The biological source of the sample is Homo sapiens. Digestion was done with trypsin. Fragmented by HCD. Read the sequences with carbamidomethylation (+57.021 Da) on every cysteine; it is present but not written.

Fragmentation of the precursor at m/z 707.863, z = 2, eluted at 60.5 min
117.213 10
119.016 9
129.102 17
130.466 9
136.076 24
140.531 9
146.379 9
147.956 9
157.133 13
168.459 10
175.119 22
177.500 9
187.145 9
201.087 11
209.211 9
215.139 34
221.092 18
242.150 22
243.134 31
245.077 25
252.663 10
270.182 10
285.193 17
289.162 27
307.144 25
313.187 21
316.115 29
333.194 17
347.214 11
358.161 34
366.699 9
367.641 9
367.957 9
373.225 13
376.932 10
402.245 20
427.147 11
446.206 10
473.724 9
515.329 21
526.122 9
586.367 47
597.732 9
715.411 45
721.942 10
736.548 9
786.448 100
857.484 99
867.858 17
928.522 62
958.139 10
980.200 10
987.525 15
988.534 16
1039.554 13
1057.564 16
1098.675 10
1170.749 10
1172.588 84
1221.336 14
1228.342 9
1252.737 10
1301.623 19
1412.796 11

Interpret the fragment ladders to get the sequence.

Precursor record: m/z 707.863 | charge 2+ | neutral mass 1413.711 Da.

y series read C-terminus first; origin at water plus a proton (19.018):
y1 175.119: +156.101 = R
y 289.162: +114.043 = maybe N, or G + G
y 402.245: +113.083 = L/I
y 515.329: +113.084 = L/I
y 586.367: +71.038 = A
y 715.411: +129.044 = maybe E
y 786.448: +71.037 = A
y 857.484: +71.036 = A
y 928.522: +71.038 = A
y 1057.564: +129.042 = E
y 1172.588: +115.024 = D
y 1301.623: +129.035 = E
Remainder from the last y ion to MH+: 113.10 = L/I

b-ion series, N-terminus onward, starting at 1.007 (a proton):
b2 243.134: +242.127 = a gap consistent with E + L/I, or K + N
b3 358.161: +115.027 = D

These singly charged ions give only part of the sequence: LEDEAAA[gap 129.044]ALL[gap 114.043]R. Any L could be I.

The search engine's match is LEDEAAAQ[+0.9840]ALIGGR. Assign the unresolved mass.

Gap 129.044 -> Q[+0.9840] (129.043)
Gap 114.043 -> GG (114.043)
Total: 1413.710 Da calculated, 1413.711 Da from the precursor.

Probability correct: 99%
Marked peaks:
y8	786.448
y9	857.484
y12	1172.588
y10	928.522
y6	586.367
y7	715.411
a2	215.139
b3	358.161
b2	243.134
internal DEA	316.115
y3	289.162
internal ED	245.077
y1	175.119
y5	515.329
y4	402.245
y13	1301.623
y11	1057.564
y11-H2O	1039.554
internal EA	201.087